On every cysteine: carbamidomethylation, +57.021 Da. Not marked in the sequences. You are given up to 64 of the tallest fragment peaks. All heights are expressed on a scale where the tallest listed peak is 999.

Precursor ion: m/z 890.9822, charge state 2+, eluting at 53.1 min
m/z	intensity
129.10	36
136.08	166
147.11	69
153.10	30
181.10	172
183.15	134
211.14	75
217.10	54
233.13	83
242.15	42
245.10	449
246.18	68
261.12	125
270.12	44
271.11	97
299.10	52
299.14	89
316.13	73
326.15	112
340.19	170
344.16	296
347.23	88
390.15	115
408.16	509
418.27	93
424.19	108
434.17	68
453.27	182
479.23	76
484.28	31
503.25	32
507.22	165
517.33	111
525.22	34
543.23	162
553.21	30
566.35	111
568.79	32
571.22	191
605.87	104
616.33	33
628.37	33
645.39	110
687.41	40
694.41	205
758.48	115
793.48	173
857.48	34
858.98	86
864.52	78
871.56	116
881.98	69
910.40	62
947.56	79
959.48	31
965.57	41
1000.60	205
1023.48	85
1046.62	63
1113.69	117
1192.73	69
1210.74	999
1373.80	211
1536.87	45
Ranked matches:
- M[+15.9949]PYYPIELLQVATVK | 50%
- M[+15.9949]PYYPLELLQVATVK | 50%
Leucine and isoleucine cannot be told apart here.
Precursor neutral mass: 1779.950 Da
Assignments (best match):
y(1) +K 147.11
y(2) +V 246.18
y(3) +T 347.23
y(4) +A 418.27
y(5) +V 517.33
y(6) +Q 645.39
y(7) +L 758.48
y(8) +L 871.56
y(9) +E 1000.60
y(10) +I 1113.69
y(11) +P 1210.74
y(11) 2+ 605.87
y(12) +Y 1373.80
y(12) 2+ 687.41
y(13) +Y 1536.87
b(2) +M[+15.9949]P 245.10
b(3) +Y 408.16
b(4) +Y 571.22
b(7) +PIE 910.40
b(8) +L 1023.48
y(1)-H2O 129.10
y(6)-NH3 628.37
y(11)-H2O 1192.73
b(2)-CH4SO 181.10
b(3)-CH4SO 344.16
b(3)-H2O 390.15
b(4)-CH4SO 507.22
b(4)-H2O 553.21
b(8)-CH4SO 959.48
a(2) 217.10
a(4) 543.23
precursor-CH4SO 2+ 858.98
precursor-H2O 2+ 881.98
internal PI-CO 183.15
internal PI 211.14
internal PY-CO 233.13
internal LQ 242.15
internal PY 261.12
internal PIE 340.19
internal PYY 424.19
internal PIEL 453.27
internal ELLQ 484.28
internal YPIE 503.25
internal PIELL 566.35
internal PIELLQ 694.41
imm Y 136.08

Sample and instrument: The sample was prepared from Prevotella intermedia ATCC 25611 = DSM 20706. The protease used was trypsin. Run on Orbitrap Fusion Lumos.